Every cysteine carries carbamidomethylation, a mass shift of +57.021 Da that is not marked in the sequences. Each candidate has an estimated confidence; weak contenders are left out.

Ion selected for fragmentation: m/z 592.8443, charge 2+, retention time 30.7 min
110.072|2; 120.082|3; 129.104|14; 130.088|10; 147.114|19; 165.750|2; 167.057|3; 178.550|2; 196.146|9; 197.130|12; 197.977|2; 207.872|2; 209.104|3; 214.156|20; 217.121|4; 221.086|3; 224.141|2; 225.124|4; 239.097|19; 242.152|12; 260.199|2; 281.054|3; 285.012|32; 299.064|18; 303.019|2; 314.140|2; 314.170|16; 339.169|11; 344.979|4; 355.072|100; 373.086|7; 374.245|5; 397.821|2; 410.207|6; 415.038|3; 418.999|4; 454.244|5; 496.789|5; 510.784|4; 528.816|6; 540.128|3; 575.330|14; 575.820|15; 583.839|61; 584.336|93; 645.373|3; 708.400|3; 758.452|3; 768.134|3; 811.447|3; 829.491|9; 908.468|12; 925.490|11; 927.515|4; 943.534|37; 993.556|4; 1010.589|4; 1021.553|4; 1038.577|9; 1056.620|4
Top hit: QLNAIRDNIK
Certainty: firm
Mods: none | Molecular formula: C50H89N17O16 | Theoretical neutral mass: 1183.6673 Da | Precursor error: +5.7 ppm | Explained intensity: 54% | Backbone bonds with an ion: 8 of 9 | From protein: Structural maintenance of chromosomes protein 6 (SMC6, Q96SB8) | Protein's organism: Homo sapiens | Measured neutral mass: 1183.674 Da
Interpreted peaks:
y1-H2O: 129.104
y1-NH3: 130.088
y1: 147.114
a2: 214.156
b2-H2O: 224.141
b2-NH3: 225.124
b2: 242.152
y2: 260.199
b3-NH3: 339.169
y3: 374.245
b4-NH3: 410.207
b8-H2O^2: 454.244
b9-H2O^2: 510.784
y9^2: 528.816
p-H2O^2: 583.839
p-NH3^2: 584.336
y5: 645.373
y6: 758.452
b7: 811.447
y7: 829.491
b8-NH3: 908.468
b8: 925.490
y8: 943.534
b9-NH3: 1021.553
b9: 1038.577
y9: 1056.620

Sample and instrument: Sample species: Homo sapiens. Protease: trypsin. Ion dissociation was performed by HCD.